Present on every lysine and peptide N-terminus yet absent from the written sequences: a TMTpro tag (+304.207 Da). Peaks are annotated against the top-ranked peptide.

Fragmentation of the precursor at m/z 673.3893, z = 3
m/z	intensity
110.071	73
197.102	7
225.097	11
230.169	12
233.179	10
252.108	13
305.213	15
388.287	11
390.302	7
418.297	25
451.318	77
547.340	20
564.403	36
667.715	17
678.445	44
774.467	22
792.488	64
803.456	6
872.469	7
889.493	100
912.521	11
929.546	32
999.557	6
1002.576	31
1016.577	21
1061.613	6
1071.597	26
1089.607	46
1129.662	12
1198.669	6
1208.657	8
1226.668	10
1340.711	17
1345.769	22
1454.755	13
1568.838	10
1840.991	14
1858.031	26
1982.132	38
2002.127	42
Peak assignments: {"451.318": "y1 +K", "564.403": "y2 +L", "678.445": "y3 +N", "792.488": "y4 +N", "929.546": "y5 +H", "1016.577": "y6 +S", "1129.662": "y7 +L", "418.297": "b1 +L", "547.340": "b2 +E", "774.467": "b4 +NL", "889.493": "b5 +D", "1002.576": "b6 +L", "1089.607": "b7 +S", "1226.668": "b8 +H", "1340.711": "b9 +N", "1454.755": "b10 +N", "912.521": "y5-NH3", "999.557": "y6-NH3", "872.469": "b5-NH3", "1071.597": "b7-H2O", "1208.657": "b8-H2O", "390.302": "a1", "1061.613": "a7", "1198.669": "a8", "667.715": "prec-NH3³⁺", "197.102": "SH-CO internal", "225.097": "SH internal", "252.108": "HN internal", "110.071": "Imm-H", "305.213": "tag ion"}
Match: LENLDLSHNNLK
Confidence: 99%
Competing matches: none in contention
Formula: C76[13C]14H150N20[15N]4O27
Theoretical neutral mass: 2017.1453 Da
Precursor mass error: +0.4 ppm
Explained intensity: 80%
Species: Mus musculus
Observed mass: 2017.146 Da
Order not fixed by the main ion series: N3-L4

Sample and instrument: Species: Mus musculus. Sample conditions: strain: C57BL/6J; genotype: wild type; mixed in run: ages 6, 15, 24 and 30 months. Protease used: trypsin. The instrument was Orbitrap Fusion Lumos.